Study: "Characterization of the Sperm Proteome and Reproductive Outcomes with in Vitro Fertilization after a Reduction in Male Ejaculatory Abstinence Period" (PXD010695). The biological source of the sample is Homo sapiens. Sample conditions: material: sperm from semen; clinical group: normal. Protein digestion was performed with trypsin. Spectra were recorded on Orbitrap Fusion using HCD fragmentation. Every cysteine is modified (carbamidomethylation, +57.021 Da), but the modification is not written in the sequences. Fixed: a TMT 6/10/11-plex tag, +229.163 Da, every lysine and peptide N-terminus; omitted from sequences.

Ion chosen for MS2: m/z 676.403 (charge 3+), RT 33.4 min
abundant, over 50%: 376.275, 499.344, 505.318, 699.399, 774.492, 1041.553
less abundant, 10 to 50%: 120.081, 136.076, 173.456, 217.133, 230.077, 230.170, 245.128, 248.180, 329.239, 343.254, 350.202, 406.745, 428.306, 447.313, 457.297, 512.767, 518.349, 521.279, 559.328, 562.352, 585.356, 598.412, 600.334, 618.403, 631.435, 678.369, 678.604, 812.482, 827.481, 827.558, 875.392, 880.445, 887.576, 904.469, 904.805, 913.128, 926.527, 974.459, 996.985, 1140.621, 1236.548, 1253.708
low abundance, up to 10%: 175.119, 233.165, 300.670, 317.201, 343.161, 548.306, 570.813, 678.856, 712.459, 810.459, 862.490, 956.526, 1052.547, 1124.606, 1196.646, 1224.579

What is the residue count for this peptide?
Residues: 14.

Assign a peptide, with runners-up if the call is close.
LNQNLNDVLVGLEK
P(correct): 0.99

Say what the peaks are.
230.170  intact tag
343.161  LND internal
343.254  b(1)
376.275  y(1)
457.297  b(2)
505.318  y(2)
585.356  b(3)
618.403  y(3)
699.399  b(4)
774.492  y(5)
812.482  b(5)
887.576  y(6)
926.527  b(6)
1041.553  b(7)
1140.621  b(8)
1253.708  b(9)

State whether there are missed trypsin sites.
None were missed.